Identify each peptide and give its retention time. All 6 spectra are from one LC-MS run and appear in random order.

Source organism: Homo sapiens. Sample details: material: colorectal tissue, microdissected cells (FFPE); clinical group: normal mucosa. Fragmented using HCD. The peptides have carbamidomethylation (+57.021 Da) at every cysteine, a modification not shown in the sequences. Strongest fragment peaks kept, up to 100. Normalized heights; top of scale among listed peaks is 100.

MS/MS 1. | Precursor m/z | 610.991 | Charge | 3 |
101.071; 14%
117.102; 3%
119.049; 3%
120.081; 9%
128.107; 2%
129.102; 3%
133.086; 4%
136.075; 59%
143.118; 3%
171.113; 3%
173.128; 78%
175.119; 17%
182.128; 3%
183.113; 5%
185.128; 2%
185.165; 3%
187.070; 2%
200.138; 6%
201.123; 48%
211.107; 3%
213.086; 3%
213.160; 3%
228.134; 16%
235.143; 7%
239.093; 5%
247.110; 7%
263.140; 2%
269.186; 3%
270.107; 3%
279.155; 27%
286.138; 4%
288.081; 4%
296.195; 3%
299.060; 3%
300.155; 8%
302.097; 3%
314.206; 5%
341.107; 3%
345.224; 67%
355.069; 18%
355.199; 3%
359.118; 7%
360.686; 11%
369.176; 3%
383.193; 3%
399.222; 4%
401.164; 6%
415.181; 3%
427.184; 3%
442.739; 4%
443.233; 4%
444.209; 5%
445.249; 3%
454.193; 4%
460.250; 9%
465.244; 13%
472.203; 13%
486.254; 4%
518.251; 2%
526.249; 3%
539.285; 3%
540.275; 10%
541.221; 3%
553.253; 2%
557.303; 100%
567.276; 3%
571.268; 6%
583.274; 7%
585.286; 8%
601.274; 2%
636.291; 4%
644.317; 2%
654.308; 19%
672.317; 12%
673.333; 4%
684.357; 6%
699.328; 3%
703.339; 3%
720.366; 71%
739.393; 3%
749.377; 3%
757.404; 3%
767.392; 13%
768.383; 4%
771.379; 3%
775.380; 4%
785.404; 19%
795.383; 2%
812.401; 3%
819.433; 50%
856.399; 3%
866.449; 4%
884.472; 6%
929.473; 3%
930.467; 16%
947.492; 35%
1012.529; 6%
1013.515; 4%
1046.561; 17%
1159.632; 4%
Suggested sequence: SLLGDDALVQVYPDGIR (99%)
Matched peaks:
- 101.071: immonium Q
- 136.075: immonium Y
- 143.118: int(LG-CO)
- 171.113: int(LG)
- 173.128: a2
- 175.119: y1
- 183.113: b2-H2O
- 185.128: int(AL)
- 185.165: int(LV-CO)
- 187.070: int(DA)
- 200.138: int(VQ-CO)
- 201.123: b2
- 213.086: int(PD)
- 213.160: int(LV)
- 228.134: int(VQ)
- 235.143: int(VY-CO)
- 263.140: int(VY)
- 270.107: int(PDG)
- 279.155: y5(2+)
- 286.138: int(LGD)
- 288.081: int(GDD)
- 296.195: b3-H2O
- 300.155: int(DAL)
- 302.097: int(DDA)
- 314.206: b3
- 345.224: y3
- 359.118: int(GDDA)
- 360.686: y6(2+)
- 383.193: int(PDGI)
- 399.222: int(LLGD)
- 401.164: int(LGDD)
- 415.181: int(DDAL)
- 460.250: y4
- 465.244: y8-H2O(2+)
- 486.254: b5
- 540.275: y5-NH3
- 557.303: y5
- 583.274: b6-H2O
- 654.308: b7-H2O
- 672.317: b7
- 703.339: y6-NH3
- 720.366: y6
- 757.404: a8
- 767.392: b8-H2O
- 785.404: b8
- 819.433: y7
- 884.472: b9
- 930.467: y8-NH3
- 947.492: y8
- 1012.529: b10
- 1046.561: y9
RT (min): 189.3

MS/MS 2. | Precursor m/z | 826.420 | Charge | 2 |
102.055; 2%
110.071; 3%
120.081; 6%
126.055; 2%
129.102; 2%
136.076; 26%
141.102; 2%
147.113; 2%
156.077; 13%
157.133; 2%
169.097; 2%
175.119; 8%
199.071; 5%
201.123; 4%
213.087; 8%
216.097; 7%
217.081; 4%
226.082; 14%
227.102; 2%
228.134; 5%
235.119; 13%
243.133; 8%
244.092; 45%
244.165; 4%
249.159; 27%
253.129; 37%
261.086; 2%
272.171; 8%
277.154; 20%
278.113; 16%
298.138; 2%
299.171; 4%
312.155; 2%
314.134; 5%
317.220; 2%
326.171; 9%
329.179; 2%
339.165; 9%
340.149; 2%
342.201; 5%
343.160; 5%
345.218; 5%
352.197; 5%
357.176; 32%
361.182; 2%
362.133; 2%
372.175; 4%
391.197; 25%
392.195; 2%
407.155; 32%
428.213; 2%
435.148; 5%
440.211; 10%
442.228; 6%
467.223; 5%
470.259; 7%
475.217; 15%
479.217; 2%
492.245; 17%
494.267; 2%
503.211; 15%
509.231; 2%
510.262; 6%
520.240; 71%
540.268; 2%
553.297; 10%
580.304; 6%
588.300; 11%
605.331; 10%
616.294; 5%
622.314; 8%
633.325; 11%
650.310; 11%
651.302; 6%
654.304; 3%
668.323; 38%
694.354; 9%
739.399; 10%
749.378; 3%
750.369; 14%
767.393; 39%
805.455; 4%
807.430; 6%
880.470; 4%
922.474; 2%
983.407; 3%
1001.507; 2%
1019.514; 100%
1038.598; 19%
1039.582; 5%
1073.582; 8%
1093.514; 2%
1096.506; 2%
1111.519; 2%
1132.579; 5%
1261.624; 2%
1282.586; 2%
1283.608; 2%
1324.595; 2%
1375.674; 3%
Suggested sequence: IYNEIPDINLDVPH (99%)
Matched peaks:
- 102.055: immonium E
- 110.071: immonium H
- 136.076: immonium Y
- 156.077: y1
- 213.087: int(PD)
- 216.097: int(NE-CO)
- 226.082: int(NE-H2O)
- 228.134: int(IN)
- 235.119: y2-H2O
- 243.133: int(EI)
- 244.092: int(NE)
- 249.159: a2
- 253.129: y2
- 277.154: b2
- 278.113: int(YN)
- 312.155: int(DVP)
- 326.171: int(IPD)
- 339.165: int(NEI-H2O)
- 343.160: int(DIN)
- 352.197: y3
- 357.176: int(NEI)
- 391.197: b3
- 407.155: int(YNE)
- 440.211: int(PDIN)
- 442.228: int(NLDV)
- 467.223: y4
- 492.245: a4
- 503.211: b4-NH3
- 510.262: y9(2+)
- 520.240: b4
- 553.297: int(PDINL)
- 580.304: y5
- 605.331: a5
- 616.294: b5-NH3
- 622.314: y11-H2O(2+)
- 633.325: b5
- 668.323: int(PDINLD)
- 694.354: y6
- 807.430: y7
- 922.474: y8
- 1001.507: y9-H2O
- 1019.514: y9
- 1132.579: y10
- 1261.624: y11
- 1283.608: b11-NH3
- 1375.674: y12
RT (min): 176.5

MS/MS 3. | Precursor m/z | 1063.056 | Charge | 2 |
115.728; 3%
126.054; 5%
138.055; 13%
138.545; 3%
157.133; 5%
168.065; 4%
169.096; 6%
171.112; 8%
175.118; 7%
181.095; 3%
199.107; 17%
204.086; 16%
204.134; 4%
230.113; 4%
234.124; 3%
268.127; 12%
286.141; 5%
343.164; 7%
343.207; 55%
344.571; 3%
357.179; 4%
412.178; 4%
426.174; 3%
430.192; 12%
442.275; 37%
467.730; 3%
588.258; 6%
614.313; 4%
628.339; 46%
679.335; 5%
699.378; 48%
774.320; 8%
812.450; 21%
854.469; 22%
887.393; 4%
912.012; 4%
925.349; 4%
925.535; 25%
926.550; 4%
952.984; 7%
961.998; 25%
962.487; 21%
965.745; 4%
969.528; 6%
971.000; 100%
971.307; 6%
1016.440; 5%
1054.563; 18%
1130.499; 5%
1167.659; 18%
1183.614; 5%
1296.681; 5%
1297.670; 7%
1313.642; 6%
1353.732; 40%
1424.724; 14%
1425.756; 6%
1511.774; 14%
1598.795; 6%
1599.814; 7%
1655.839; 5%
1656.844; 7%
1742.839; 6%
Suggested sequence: ALPTSGSSAGELELLAGEVPAR (99%)
Matched peaks:
- 157.133: a2
- 169.096: int(PA)
- 171.112: int(PT-CO)
- 175.118: y1
- 181.095: int(PT-H2O)
- 199.107: int(PT)
- 343.207: y3
- 430.192: int(PTSGS)
- 442.275: y4
- 614.313: b7
- 628.339: y6
- 699.378: y7
- 812.450: y8
- 925.535: y9
- 961.998: y20-H2O(2+)
- 962.487: y20-NH3(2+)
- 971.000: y20(2+)
- 1054.563: p-NH3(2+)
- 1167.659: y11
- 1313.642: b14
- 1353.732: y13
- 1511.774: y15
- 1655.839: y17
- 1656.844: y17 isotope
RT (min): 177.4

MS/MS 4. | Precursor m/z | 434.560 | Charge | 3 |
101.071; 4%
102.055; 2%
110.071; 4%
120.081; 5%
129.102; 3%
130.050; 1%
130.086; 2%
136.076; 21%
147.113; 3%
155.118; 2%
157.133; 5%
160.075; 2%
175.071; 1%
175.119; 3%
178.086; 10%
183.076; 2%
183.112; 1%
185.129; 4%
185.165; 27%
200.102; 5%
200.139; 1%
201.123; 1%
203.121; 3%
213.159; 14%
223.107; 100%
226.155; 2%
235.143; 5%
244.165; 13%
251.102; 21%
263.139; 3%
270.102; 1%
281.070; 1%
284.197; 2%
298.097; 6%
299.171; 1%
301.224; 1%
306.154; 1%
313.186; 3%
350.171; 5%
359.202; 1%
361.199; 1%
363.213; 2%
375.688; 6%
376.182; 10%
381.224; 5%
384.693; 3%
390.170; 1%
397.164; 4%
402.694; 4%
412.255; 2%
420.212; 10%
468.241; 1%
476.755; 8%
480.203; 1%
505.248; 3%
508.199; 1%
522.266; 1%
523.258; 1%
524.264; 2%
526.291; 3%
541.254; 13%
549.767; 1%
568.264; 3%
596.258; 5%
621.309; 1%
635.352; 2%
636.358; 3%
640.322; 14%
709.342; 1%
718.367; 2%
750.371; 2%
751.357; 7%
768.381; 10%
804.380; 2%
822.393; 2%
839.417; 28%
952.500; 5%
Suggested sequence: SYVLAQVCHPK (99%)
Matched peaks:
- 101.071: immonium Q
- 110.071: immonium H
- 129.102: y1-H2O
- 130.086: y1-NH3
- 136.076: immonium Y
- 147.113: y1
- 157.133: int(LA-CO)
- 185.129: int(LA)
- 185.165: int(VL-CO)
- 200.102: int(AQ)
- 213.159: int(VL)
- 223.107: a2
- 226.155: y2-H2O
- 235.143: int(YV-CO)
- 244.165: y2
- 251.102: b2
- 263.139: int(YV)
- 270.102: int(CH-CO)
- 284.197: int(VLA)
- 298.097: int(CH)
- 299.171: int(AQV)
- 313.186: int(LAQ)
- 350.171: b3
- 363.213: y3-H2O
- 376.182: y6-NH3(2+)
- 381.224: y3
- 384.693: y6(2+)
- 397.164: int(VCH)
- 412.255: int(VLAQ)
- 420.212: y7(2+)
- 468.241: y8-NH3(2+)
- 476.755: y8(2+)
- 526.291: y9(2+)
- 541.254: y4
- 640.322: y5
- 751.357: y6-NH3
- 768.381: y6
- 822.393: y7-NH3
- 839.417: y7
- 952.500: y8
RT (min): 77.5

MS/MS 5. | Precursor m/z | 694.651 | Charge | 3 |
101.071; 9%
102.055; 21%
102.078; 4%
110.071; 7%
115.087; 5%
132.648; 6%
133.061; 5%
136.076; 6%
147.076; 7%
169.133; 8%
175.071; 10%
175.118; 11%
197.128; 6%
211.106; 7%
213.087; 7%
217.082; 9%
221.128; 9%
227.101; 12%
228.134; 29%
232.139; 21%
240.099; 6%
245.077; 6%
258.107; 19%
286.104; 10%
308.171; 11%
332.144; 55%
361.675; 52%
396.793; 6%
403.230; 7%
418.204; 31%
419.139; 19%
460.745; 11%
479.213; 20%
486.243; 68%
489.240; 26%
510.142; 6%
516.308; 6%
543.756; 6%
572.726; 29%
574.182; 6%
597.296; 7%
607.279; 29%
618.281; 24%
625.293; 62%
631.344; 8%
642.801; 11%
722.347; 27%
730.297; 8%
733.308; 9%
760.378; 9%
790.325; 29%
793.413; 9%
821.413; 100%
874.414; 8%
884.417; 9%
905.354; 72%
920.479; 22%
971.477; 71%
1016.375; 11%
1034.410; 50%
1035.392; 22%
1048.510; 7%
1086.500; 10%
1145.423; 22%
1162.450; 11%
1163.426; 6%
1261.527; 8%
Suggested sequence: AVHSTEPVVQEN(+0.98)GDEAGEGR (99%)
Matched peaks:
- 101.071: immonium Q
- 102.055: immonium E
- 110.071: immonium H
- 169.133: int(PV-CO)
- 175.118: y1
- 197.128: int(PV)
- 217.082: int(EN(+0.98)-CO)
- 227.101: int(EP)
- 228.134: int(VQ)
- 232.139: y2
- 240.099: int(QE-H2O)
- 245.077: int(EN(+0.98))
- 258.107: int(QE)
- 308.171: b3
- 361.675: b7(2+)
- 418.204: y4
- 460.745: b9(2+)
- 489.240: y5
- 572.726: y11-H2O(2+)
- 597.296: a6
- 607.279: b6-H2O
- 618.281: y6
- 625.293: b6
- 722.347: b7
- 733.308: y7
- 790.325: y8
- 793.413: a8
- 821.413: b8
- 905.354: y9
- 920.479: b9
- 1016.375: y10-H2O
- 1034.410: y10
- 1145.423: y11-NH3
- 1162.450: y11
- 1261.527: y12
RT (min): 57.2

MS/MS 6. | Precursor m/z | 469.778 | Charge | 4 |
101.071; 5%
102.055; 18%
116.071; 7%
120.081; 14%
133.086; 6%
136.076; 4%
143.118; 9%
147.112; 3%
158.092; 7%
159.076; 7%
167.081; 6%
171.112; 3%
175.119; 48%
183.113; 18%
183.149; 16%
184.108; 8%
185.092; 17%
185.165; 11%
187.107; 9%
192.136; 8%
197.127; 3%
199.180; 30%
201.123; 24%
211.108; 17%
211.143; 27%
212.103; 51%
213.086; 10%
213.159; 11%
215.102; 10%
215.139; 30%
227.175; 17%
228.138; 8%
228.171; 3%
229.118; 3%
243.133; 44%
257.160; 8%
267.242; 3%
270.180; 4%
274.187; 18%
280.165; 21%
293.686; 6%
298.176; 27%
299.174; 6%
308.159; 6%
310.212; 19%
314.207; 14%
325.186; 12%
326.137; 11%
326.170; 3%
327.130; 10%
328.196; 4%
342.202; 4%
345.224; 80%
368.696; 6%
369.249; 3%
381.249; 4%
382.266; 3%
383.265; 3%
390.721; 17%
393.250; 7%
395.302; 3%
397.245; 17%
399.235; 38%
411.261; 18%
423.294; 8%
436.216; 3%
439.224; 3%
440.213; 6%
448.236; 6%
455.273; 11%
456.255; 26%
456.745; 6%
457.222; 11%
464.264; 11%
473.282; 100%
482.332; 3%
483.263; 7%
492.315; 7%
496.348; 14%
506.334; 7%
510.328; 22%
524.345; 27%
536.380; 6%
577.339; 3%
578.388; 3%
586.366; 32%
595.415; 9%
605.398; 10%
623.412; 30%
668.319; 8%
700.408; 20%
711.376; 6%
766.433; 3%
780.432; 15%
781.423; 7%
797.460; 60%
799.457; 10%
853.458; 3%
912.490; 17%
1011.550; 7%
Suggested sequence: LLSPLVLEVDPNIQAVR (99%)
Matched peaks:
- 101.071: immonium Q
- 102.055: immonium E
- 143.118: int(AV-CO)
- 158.092: y1-NH3
- 167.081: int(SP-H2O)
- 171.112: int(AV)
- 175.119: y1
- 183.113: int(LS-H2O)
- 183.149: int(PL-CO)
- 184.108: int(PN-CO)
- 185.092: int(SP)
- 185.165: int(LV-CO)
- 187.107: int(VD-CO)
- 199.180: a2
- 201.123: int(LS)
- 211.108: int(EV-H2O)
- 211.143: int(PL)
- 212.103: int(PN)
- 213.086: int(DP)
- 213.159: int(LV)
- 215.102: int(VD)
- 215.139: int(LE-CO)
- 227.175: b2
- 229.118: int(EV)
- 243.133: int(LE)
- 257.160: y2-NH3
- 274.187: y2
- 280.165: int(LSP-H2O)
- 293.686: y5(2+)
- 298.176: int(LSP)
- 310.212: int(PLV)
- 314.207: b3
- 325.186: int(PNI)
- 327.130: int(DPN)
- 328.196: y3-NH3
- 342.202: int(VLE)
- 345.224: y3
- 383.265: a4
- 390.721: y7-NH3(2+)
- 393.250: b4-H2O
- 397.245: int(SPLV)
- 399.235: y7(2+)
- 411.261: b4
- 423.294: int(PLVL)
- 440.213: int(DPNI)
- 448.236: y8-NH3(2+)
- 455.273: y4-H2O
- 456.255: y4-NH3
- 456.745: y8(2+)
- 473.282: y4
- 496.348: a5
- 506.334: b5-H2O
- 524.345: b5
- 586.366: y5
- 595.415: a6
- 605.398: b6-H2O
- 623.412: b6
- 700.408: y6
- 780.432: y7-NH3
- 797.460: y7
- 912.490: y8
- 1011.550: y9
RT (min): 207.4